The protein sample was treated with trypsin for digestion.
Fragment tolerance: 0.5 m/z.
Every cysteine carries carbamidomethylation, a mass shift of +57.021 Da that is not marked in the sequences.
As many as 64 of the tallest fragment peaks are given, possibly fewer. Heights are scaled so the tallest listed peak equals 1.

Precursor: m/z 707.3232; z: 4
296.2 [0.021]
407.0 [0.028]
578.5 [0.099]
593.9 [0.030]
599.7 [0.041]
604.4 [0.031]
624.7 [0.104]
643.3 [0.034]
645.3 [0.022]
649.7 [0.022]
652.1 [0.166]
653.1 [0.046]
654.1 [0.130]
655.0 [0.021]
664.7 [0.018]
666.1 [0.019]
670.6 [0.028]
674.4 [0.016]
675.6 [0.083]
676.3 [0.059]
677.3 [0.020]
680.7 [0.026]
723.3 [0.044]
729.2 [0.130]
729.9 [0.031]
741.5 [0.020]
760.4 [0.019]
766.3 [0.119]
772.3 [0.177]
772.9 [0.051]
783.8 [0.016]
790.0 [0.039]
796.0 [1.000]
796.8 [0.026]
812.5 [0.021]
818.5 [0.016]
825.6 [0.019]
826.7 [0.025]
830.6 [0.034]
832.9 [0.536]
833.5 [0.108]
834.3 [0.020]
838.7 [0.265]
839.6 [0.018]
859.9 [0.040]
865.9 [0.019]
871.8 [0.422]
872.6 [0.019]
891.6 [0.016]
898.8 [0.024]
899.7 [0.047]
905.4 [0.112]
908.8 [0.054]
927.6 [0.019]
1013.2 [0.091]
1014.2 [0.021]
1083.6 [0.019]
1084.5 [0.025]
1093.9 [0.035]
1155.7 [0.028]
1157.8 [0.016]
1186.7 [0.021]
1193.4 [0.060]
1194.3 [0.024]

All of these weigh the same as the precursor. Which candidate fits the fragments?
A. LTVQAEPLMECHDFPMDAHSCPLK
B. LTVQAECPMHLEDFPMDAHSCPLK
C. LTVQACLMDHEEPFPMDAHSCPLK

LTVQAECPMHLEDFPMDAHSCPLK, choice B. Tally of matched b and y ions: 16 for A, 23 for B and 17 for C.

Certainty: 0.99
Ion assignments:
y5	604.4
y7	812.5
y7++	407.0
y10++	578.5
y11++	652.1
y14++	830.6
y15++	898.8
y17++	1013.2
y17+++	675.6
y18+++	729.2
y19+++	772.3
y20+++	796.0
y21+++	838.7
y22+++	871.8
y23+++	905.4
b3-H2O	296.2
y19-H2O+++ or y19-NH3+++	766.3